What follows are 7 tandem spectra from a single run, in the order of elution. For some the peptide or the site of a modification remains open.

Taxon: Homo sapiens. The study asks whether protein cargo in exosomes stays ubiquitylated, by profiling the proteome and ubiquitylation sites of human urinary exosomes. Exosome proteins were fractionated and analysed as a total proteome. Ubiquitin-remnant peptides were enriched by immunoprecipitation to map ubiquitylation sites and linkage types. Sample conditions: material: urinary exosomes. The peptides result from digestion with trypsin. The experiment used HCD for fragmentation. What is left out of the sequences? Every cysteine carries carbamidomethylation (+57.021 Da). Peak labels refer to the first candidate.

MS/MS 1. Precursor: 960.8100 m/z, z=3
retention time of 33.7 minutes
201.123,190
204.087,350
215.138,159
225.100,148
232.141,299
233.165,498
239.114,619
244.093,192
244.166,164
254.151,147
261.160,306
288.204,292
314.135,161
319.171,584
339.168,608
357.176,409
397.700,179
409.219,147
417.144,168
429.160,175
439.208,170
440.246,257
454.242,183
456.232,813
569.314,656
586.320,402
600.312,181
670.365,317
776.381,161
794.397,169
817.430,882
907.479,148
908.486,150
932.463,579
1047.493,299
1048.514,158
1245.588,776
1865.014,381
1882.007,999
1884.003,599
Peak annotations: 232.141: y2 +GR, 319.171: y3 +S, 456.232: y4 +H, 569.314: y5 +L, 670.365: y6 +T, 817.430: y7 +F, 409.219: y7++, 932.463: y8 +D, 1047.493: y9 +D, 1245.588: y11 +PT, 261.160: b2 +FL, 600.312: b5 +THT, 794.397: b7 +HG, 397.700: b7++, 907.479: b8 +L, 454.242: b8++, 439.208: y4-NH3, 776.381: b7-H2O, 233.165: a2, 215.138: internal LT, 225.100: internal HS, 239.114: internal TH, 314.135: internal DPT, 429.160: internal DPTD, 908.486: b8 isotope
Best hit: FLTHTHGLLGTLNNDPTDDFTLHSGR selected as M+1 0.85

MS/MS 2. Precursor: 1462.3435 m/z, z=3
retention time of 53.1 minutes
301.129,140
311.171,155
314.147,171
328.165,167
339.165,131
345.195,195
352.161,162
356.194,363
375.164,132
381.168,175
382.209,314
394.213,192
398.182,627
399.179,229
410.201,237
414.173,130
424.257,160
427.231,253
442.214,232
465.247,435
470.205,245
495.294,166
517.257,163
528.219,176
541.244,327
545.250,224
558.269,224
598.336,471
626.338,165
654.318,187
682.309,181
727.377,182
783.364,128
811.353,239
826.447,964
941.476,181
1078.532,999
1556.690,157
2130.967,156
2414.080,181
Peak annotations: 598.336: y4, 727.377: y5 +E, 826.447: y6 +V, 941.476: y7 +D, 1078.532: y8 +H, 1556.690: y12, 558.269: b6, 470.205: b5-NH3, 541.244: b6-NH3, 654.318: b7-NH3, 352.161: internal HDV, 356.194: internal AGLN, 398.182: internal PWN, 399.179: internal NFH, 427.231: internal NAIQ, 528.219: internal NFHE, 545.250: internal PWNF, 682.309: internal PWNFH, 811.353: internal PWNFHE
Best hit: MAGLNAIQTYVPWNFHEPWPGQYQFSEDHDVEYFLR 0.60

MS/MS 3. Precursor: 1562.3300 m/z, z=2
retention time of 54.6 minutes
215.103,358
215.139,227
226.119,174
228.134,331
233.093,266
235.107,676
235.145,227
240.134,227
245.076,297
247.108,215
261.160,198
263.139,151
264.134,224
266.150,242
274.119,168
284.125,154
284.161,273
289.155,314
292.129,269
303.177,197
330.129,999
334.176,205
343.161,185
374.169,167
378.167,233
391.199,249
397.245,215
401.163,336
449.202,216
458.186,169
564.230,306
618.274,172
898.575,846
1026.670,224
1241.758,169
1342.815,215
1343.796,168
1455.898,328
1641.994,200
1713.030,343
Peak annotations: 898.575: y8, 1026.670: y9 +K, 1241.758: y11 +SQ, 1342.815: y12 +T, 1455.898: y13 +L, 1641.994: y15 +SV, 1713.030: y16 +A, 235.107: b2 +YA, 334.176: b3 +V, 449.202: b4 +D, 564.230: b5 +D, 266.150: internal PSV-H2O, 284.161: internal PSV, 330.129: internal VDD, 343.161: internal DVQ, 378.167: internal YVD, 391.199: internal VQY, 397.245: internal PSVL, 458.186: internal DDVQ
Best hit: YAVDDVQYVDEIASVLTSQKPSVLLTLR selected as M+1 0.50; alternatively YAVDDVQ[Deamidated]YVDEIASVLTSQKPSVLLTLR 0.40

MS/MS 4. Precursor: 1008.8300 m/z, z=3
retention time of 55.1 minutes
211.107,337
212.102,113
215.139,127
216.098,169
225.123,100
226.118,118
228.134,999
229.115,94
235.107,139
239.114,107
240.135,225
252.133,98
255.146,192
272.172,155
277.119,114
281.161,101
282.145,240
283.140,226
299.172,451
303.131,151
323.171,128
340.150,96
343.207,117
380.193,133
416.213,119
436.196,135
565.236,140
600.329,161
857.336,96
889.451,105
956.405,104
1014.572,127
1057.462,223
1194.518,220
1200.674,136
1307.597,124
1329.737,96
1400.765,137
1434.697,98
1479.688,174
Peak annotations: 436.196: y3 +TCR, 565.236: y4 +E, 857.336: y6 +YE, 956.405: y7 +V, 1057.462: y8 +T, 1194.518: y9 +H, 1307.597: y10 +L, 1479.688: y12 +TA, 228.134: b2 +NL, 299.172: b3 +A, 211.107: b2-NH3, 281.161: b3-H2O, 282.145: b3-NH3, 216.098: internal TN, 239.114: internal HT, 277.119: internal FE, 303.131: internal STN, 416.213: internal QVST
Best hit: NLAQVSTNLLDFEVTALHTVYEETCR selected as M+1 0.50; alternatively NLAQ[Deamidated]VSTNLLDFEVTALHTVYEETCR 0.20; alternatively NLAQVSTN[Deamidated]LLDFEVTALHTVYEETCR 0.20

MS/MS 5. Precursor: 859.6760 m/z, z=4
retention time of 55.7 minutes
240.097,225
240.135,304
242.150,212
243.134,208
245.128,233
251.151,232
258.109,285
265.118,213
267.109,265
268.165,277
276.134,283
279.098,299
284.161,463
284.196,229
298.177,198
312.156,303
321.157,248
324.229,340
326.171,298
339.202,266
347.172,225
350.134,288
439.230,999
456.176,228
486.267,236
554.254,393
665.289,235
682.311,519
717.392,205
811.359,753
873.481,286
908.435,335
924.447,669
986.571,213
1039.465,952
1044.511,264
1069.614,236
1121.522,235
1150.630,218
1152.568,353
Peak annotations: 439.230: y3 +TYR, 554.254: y4 +D, 682.311: y5 +Q, 811.359: y6 +E, 924.447: y7 +I, 1039.465: y8 +D, 1152.568: y9 +L, 258.109: b3 +AAD, 321.157: y2-NH3, 665.289: y5-NH3, 240.097: b3-H2O, 243.134: internal EL, 251.151: internal LH, 265.118: internal TY, 267.109: internal HE, 276.134: internal FQ, 279.098: internal YD, 284.161: internal PVS, 298.177: internal SPL, 312.156: internal DPV, 324.229: internal PLL, 347.172: internal FQA, 350.134: internal AYD
Best hit: AADPVSPLLHELTFQAMAYDLLDIEQDTYR 0.90

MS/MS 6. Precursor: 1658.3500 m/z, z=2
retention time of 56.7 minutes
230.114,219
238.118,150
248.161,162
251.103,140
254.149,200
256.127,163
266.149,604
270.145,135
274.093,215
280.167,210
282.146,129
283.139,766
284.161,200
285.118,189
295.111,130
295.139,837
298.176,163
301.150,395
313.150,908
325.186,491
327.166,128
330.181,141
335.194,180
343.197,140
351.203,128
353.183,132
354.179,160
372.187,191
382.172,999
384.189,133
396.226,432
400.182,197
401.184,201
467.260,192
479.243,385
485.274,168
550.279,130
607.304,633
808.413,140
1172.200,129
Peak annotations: 248.161: y2 +TK, 335.194: y3 +S, 479.243: y5 +GS, 550.279: y6 +A, 607.304: y7 +G, 343.197: b4, 485.274: b6 +AA, 325.186: b4-H2O, 396.226: b5-H2O, 467.260: b6-H2O, 230.114: internal ASA, 238.118: internal APS-H2O, 256.127: internal APS, 266.149: internal SPV-H2O, 284.161: internal SPV, 295.139: internal PSQ-H2O, 301.150: internal ASAA, 313.150: internal PSQ, 327.166: internal SAAP, 384.189: internal APSQ, 400.182: internal PSQS
Best hit: ALASAAPSQSIFFSPVSISMSLAMLSLGAGSSTK selected as M+1 0.35; alternatively ALASAAPSQ[Deamidated]SIFFSPVSISMSLAMLSLGAGSSTK 0.20

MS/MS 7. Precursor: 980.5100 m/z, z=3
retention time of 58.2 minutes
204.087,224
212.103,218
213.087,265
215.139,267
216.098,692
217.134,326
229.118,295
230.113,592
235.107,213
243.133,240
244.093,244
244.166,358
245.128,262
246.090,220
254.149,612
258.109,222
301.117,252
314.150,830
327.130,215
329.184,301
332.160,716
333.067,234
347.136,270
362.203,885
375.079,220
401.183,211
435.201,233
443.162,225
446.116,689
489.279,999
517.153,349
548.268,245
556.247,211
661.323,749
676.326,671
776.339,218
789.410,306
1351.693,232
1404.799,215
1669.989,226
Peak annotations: 362.203: y3 +NTK, 548.268: y5 +GE, 676.326: y7 +GA, 789.410: y8 +L, 229.118: b2 +VE
Best hit: VETNMAFSPFSIASLLTQ[Deamidated]VLLGAGENTK 0.25; alternatively VETN[Deamidated]MAFSPFSIASLLTQVLLGAGENTK 0.20; alternatively VETNMAFSPFSIASLLTQVLLGAGENTK selected as M+1 0.10